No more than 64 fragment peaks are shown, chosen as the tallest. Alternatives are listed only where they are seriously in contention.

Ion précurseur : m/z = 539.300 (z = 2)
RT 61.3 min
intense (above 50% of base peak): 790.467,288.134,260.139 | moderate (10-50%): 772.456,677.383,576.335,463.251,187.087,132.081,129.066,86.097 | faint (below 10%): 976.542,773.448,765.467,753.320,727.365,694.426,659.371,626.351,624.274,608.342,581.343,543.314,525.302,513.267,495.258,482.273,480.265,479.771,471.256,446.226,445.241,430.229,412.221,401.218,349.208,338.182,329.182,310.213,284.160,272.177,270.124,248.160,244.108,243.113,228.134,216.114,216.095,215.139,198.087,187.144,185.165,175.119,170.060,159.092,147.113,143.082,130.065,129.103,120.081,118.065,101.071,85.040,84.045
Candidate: TWLTINTTK
Conf.: moderate
Other contenders: TWLTLNTTK (very low)
I/L variants: identical fragment masses.
Ions assigned, taking the likeliest candidate:
147.113  y_1
248.160  y_2
349.208  y_3
463.251  y_4
576.335  y_5
677.383  y_6
790.467  y_7
976.542  y_8
288.134  b_2
401.218  b_3
129.103  y_1-H2O
445.241  y_4-H2O
446.226  y_4-NH3
659.371  y_6-H2O
772.456  y_7-H2O
479.771  y_8-H2O(2+)
480.265  y_8-NH3(2+)
270.124  b_2-H2O
260.139  a_2
187.144  internal LT-CO
215.139  internal LT
228.134  internal IN
329.182  internal TIN
430.229  internal TINT
86.097  imm. L/I
159.092  imm. W

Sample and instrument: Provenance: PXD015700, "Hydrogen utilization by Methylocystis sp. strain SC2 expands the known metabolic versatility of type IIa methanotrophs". The biological source of the sample is Methylocystis hydrogenophila. Conditions of this sample: strain: SC2; material: cells. The digest was prepared with trypsin. Mass spectrometer used: Q Exactive.